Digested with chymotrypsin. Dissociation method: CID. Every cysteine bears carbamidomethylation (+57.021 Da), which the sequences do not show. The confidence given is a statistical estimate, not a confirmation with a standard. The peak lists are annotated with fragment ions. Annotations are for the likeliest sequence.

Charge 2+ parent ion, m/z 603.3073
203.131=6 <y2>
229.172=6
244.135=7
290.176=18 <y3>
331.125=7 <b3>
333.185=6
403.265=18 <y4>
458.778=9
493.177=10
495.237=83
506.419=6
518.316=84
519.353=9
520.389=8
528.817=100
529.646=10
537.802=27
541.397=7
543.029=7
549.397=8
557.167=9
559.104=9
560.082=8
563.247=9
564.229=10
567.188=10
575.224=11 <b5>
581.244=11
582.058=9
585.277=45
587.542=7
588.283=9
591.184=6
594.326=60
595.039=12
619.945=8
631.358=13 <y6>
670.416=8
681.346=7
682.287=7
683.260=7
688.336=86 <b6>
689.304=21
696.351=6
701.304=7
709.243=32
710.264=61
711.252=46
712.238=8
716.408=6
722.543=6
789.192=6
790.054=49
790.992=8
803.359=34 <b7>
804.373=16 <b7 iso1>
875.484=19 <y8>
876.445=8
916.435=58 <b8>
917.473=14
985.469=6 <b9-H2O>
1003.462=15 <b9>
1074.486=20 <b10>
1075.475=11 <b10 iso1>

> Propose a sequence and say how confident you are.
NESPFLN(deam)ISAL - 95%

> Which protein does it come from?
Leucine-rich repeat-containing protein 15 (LRRC15, Q8TF66), residues 69 to 79.

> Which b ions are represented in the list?
b3, b5, b6, b7, b8, b9 and b10.